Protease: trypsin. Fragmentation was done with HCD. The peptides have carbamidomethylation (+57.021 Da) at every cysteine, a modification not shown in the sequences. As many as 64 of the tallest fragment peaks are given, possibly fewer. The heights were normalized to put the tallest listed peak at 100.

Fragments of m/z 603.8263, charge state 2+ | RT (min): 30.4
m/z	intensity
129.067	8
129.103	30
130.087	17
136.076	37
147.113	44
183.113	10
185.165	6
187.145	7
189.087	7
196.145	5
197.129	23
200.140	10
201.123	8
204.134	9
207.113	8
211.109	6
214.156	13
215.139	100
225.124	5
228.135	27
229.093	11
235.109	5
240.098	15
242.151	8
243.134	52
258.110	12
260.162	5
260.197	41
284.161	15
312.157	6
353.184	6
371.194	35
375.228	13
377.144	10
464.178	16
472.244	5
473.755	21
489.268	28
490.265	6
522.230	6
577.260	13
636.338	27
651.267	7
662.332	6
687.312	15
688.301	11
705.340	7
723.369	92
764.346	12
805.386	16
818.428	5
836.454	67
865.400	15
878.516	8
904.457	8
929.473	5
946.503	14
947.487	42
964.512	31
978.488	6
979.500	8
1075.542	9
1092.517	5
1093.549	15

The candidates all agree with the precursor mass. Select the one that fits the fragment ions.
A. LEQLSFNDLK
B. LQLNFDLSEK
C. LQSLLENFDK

A, that is, LEQLSFNDLK.

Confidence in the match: 99%
Fragment annotation:
- 129.103: y1-H2O
- 130.087: y1-NH3
- 147.113: y1
- 183.113: int. LS-H2O
- 201.123: int. LS
- 207.113: int. SF-CO
- 214.156: int. QL-CO
- 215.139: a2
- 225.124: b2-H2O
- 235.109: int. SF
- 240.098: int. EQ-H2O
- 242.151: int. QL
- 243.134: b2
- 258.110: int. EQ
- 260.197: y2
- 353.184: b3-H2O
- 371.194: b3
- 375.228: y3
- 377.144: int. FND
- 464.178: int. SFND
- 472.244: y4-NH3
- 473.755: y8-H2O^2
- 489.268: y4
- 636.338: y5
- 723.369: y6
- 836.454: y7
- 946.503: y8-H2O
- 947.487: y8-NH3
- 964.512: y8
- 1075.542: y9-H2O
- 1093.549: y9